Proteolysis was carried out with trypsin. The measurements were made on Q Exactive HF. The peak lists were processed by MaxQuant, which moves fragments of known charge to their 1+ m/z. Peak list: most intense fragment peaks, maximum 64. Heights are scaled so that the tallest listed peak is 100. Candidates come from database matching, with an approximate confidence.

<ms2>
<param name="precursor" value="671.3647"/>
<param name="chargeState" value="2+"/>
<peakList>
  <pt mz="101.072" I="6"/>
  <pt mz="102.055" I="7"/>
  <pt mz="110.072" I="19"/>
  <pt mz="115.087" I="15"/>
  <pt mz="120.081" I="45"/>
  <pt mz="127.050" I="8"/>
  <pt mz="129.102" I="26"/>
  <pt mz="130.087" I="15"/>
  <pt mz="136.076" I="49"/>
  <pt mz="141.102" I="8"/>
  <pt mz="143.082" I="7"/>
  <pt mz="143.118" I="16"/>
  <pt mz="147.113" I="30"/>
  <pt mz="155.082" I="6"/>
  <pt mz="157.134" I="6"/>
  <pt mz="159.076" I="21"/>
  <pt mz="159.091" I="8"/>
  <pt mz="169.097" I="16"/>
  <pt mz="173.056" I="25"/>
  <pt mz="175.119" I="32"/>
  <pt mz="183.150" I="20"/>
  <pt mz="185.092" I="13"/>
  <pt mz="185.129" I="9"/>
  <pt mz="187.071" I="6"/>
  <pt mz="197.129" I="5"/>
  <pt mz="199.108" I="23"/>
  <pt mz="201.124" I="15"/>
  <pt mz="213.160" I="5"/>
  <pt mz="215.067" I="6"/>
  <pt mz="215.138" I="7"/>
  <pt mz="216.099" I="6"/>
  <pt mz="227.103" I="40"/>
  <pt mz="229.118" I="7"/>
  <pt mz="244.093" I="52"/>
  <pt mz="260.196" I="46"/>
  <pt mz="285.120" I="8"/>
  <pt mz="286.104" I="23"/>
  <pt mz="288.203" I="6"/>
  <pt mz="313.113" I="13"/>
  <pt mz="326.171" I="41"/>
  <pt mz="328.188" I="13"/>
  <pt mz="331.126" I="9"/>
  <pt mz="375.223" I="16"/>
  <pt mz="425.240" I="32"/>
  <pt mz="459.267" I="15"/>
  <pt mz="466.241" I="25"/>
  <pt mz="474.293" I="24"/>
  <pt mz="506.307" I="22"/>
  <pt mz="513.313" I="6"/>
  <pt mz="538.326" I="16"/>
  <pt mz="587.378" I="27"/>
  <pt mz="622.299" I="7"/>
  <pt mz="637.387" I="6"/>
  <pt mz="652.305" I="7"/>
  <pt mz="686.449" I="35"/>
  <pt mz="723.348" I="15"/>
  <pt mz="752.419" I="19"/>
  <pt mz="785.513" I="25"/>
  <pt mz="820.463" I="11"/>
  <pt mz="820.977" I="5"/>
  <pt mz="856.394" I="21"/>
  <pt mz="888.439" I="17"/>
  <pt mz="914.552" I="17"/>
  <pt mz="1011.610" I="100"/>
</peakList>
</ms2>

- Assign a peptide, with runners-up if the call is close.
  GDASPEVVIVDLK
Confidence: 99%

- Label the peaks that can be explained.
  y1 147.113 | y2 260.196 | y3 375.223 | y4 474.293 | y5 587.378 | y6 686.449 | y7 785.513 | y8 914.552 | y9 1011.610 | y9^2 506.307 | b2 173.056 | b3 244.093 | b4 331.126 | y1-18 129.102 | y1-17 130.087 | b4-18 313.113 | a3 216.099 | PEV internal 326.171 | EVV internal 328.188 | PEVV internal 425.240 | PEVVI internal 538.326 | PEVVIV internal 637.387 | E immonium 102.055

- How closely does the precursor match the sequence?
  Calculation gives m/z 671.3666, hence an error of -2.9 ppm.

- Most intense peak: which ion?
  Peak m/z 1011.610 -> y9: the last 9 residues (PEVVIVDLK), charge 1+.

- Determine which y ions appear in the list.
  y1, y2, y3, y4, y5, y6, y7, y8 and y9.